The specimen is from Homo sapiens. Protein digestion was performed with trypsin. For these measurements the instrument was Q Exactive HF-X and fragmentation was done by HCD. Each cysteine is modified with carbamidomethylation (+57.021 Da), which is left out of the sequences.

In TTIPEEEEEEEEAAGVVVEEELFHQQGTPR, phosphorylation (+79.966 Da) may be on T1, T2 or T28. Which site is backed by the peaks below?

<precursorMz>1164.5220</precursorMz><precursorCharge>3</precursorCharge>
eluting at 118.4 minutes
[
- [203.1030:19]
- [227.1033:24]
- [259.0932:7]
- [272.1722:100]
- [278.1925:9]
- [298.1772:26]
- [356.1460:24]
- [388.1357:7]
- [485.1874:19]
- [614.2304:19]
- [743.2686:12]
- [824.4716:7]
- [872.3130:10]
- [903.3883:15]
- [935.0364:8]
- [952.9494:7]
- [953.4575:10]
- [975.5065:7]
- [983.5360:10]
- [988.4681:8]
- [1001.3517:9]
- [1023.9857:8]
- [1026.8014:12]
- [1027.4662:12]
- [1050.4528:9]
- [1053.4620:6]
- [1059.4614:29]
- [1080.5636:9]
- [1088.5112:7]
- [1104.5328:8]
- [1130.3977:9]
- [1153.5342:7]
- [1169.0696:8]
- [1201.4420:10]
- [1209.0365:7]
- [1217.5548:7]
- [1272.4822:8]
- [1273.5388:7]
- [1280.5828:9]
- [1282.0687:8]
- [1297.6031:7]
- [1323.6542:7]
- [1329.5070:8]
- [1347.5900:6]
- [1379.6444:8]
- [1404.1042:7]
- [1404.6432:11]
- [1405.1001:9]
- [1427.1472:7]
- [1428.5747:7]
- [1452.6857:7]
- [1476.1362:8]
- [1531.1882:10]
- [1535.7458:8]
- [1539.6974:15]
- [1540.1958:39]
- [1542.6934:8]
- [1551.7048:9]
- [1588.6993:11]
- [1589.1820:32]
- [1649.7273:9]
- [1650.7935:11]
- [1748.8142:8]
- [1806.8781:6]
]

The residue carrying it is T28: TTIPEEEEEEEEAAGVVVEEELFHQQGT(ph)PR. The signal assigned to b2 at 203.1030, y7 at 903.3883 and y27(2+) at 1588.6993 is compatible with T28 and not with T2. It is T28, and not T1, that fits b2 at 203.1030, y7 at 903.3883 and y27(2+) at 1588.6993.

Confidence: near certain, 99%
Marked peaks:
203.1030: b2
272.1722: y2
298.1772: b3-H2O
356.1460: int PEE
388.1357: int EEE
485.1874: int PEEE
614.2304: int PEEEE
903.3883: y7
952.9494: y16(2+)
953.4575: y16(2+)+i
988.4681: y17(2+)
1023.9857: y18(2+)
1050.4528: y8
1059.4614: y27(3+)
1088.5112: y19(2+)
1209.0365: y21-NH3(2+)
1217.5548: y21(2+)
1282.0687: y22(2+)
1297.6031: y23-H3PO4(2+)
1323.6542: y11-H3PO4
1452.6857: y12-H3PO4
1539.6974: y27-H3PO4(2+)
1540.1958: y27-H3PO4(2+)+i
1588.6993: y27(2+)
1649.7273: y13
1748.8142: y14